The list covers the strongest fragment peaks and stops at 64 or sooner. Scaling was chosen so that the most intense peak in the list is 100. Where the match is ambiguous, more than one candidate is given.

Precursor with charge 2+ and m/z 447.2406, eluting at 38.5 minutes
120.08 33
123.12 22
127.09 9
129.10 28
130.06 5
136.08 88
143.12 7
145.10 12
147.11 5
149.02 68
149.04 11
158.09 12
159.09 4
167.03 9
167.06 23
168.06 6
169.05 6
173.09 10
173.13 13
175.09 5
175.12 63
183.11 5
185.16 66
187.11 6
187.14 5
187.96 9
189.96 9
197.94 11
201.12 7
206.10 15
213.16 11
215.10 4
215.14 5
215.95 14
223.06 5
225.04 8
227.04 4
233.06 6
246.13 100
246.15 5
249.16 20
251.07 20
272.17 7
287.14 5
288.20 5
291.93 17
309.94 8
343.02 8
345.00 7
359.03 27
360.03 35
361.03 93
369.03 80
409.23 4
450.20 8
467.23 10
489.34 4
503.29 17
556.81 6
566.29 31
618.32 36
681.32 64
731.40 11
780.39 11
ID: LVDVYER (very strong)
Modifications: none | Theoretical neutral mass: 892.4654 Da | Precursor error: +1.4 ppm | Explained intensity: 29% | Cleavages seen: 5 of 6 | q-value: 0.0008 | Source protein: ABC transporter (PTSG_00881, F2TXR6) | Position in protein: 170-176 | Organism: Salpingoeca rosetta
Peaks accounted for: 175.12 is y1; 467.23 is y3; 566.29 is y4; 681.32 is y5; 780.39 is y6; 213.16 is b2; 158.09 is y1-17; 287.14 is y2-17; 450.20 is y3-17; 185.16 is a2; 136.08 is Imm-Y

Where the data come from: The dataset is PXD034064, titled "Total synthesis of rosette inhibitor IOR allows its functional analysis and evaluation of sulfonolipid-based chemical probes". Enzyme used for proteolysis: trypsin.